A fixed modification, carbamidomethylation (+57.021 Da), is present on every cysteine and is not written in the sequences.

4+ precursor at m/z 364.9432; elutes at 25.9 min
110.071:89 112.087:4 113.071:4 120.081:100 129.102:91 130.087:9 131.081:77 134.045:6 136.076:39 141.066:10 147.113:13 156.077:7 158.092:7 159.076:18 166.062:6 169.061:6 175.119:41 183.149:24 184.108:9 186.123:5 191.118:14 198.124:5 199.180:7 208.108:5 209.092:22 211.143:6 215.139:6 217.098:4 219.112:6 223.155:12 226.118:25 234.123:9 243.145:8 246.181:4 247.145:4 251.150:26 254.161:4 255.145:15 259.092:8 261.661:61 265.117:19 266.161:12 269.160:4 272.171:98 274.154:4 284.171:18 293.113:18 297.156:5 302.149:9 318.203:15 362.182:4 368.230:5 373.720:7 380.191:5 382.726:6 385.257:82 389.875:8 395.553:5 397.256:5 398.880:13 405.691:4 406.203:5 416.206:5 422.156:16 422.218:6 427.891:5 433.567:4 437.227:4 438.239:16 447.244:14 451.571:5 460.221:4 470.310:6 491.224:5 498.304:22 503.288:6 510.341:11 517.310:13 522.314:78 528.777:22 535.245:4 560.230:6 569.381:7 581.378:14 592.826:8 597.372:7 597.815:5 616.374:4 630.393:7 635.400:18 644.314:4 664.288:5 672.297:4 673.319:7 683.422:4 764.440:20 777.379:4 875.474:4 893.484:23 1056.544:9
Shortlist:
1. SANKYEEIHLPR (confidence 0.99)
Elemental formula: C64H101N19O20
Precursor mass error: -2.3 ppm
Observed mass: 1455.744 Da
Assigned peaks: [(272.171, "y2"), (110.071, "imm H"), (385.257, "y3"), (522.314, "y4"), (131.081, "a2"), (261.661, "y4^2+"), (175.119, "y1"), (136.076, "imm Y"), (251.150, "internal IH"), (183.149, "internal LP-CO"), (893.484, "y7"), (528.777, "y8^2+"), (764.440, "y6"), (265.117, "internal YE-CO"), (635.400, "y5"), (293.113, "internal YE"), (159.076, "b2"), (422.156, "internal YEE"), (438.239, "y7-H2O^2+"), (255.145, "y2-NH3"), (318.203, "y5^2+"), (447.244, "y7^2+"), (223.155, "internal IH-CO"), (141.066, "b2-H2O"), (1056.544, "y8"), (243.145, "internal NK"), (259.092, "internal EE"), (592.826, "y9^2+"), (158.092, "y1-NH3"), (373.720, "y6-H2O^2+"), (211.143, "internal LP"), (382.726, "y6^2+"), (395.553, "y9^3+"), (380.191, "internal EIH"), (368.230, "y3-NH3"), (254.161, "y2-H2O"), (112.087, "imm R-NH3"), (362.182, "internal EIH-H2O"), (875.474, "y7-H2O"), (433.567, "y10^3+")]

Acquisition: MS2 fragmentation method: HCD. The peptides are synthetic standards.